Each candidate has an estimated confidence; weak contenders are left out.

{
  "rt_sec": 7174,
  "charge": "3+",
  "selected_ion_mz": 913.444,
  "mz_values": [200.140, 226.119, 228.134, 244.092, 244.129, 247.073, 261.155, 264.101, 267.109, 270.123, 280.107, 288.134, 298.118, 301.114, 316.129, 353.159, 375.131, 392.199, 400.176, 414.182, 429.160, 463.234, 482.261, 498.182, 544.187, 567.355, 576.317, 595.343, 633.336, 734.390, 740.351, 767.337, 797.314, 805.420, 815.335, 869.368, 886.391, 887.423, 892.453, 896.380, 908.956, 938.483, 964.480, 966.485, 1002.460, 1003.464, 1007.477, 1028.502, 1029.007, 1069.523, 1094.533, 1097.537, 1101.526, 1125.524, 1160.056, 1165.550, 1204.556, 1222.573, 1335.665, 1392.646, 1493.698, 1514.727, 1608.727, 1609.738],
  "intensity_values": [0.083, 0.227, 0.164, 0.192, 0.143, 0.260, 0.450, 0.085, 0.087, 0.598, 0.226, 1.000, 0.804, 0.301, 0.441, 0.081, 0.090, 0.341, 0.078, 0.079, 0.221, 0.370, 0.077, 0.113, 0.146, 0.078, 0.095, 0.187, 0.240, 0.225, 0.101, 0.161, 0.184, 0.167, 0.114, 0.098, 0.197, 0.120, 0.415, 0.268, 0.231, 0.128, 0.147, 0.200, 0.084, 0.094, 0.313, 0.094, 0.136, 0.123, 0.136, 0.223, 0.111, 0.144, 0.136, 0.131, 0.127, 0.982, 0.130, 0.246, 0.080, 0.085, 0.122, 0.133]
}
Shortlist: {"DGQVYNLNLIDTPGHVDFSYEVSR": "90%"}
Monoisotopic mass: 2737.2984 Da; Share of listed intensity explained: 14%; Cleavages seen: 9 of 23; Source protein: Elongation factor 4 (lepA, Q1LKM8); Protein's organism: Cupriavidus metallidurans; Measured neutral mass: 2737.310 Da
Matched peaks: 740.351 [y6] | 887.423 [y7] | 1002.460 [y8] | 1101.526 [y9] | 1392.646 [y12] | 1493.698 [y13] | 1608.727 [y14] | 301.114 [b3] | 400.176 [b4] | 908.956 [y16-H2O²⁺] | 886.391 [b8-H2O] | 1003.464 [y8 isotope] | 1609.738 [y14 isotope]

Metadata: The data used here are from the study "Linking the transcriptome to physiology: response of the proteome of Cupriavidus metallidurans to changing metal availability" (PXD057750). Species sampled: Cupriavidus metallidurans CH34. Recorded for this sample: medium: Tris-buffered mineral salt medium with sodium gluconate. Protease for the digest: trypsin. Mass spectrometer: Orbitrap Exploris 480. Fragmentation method: HCD.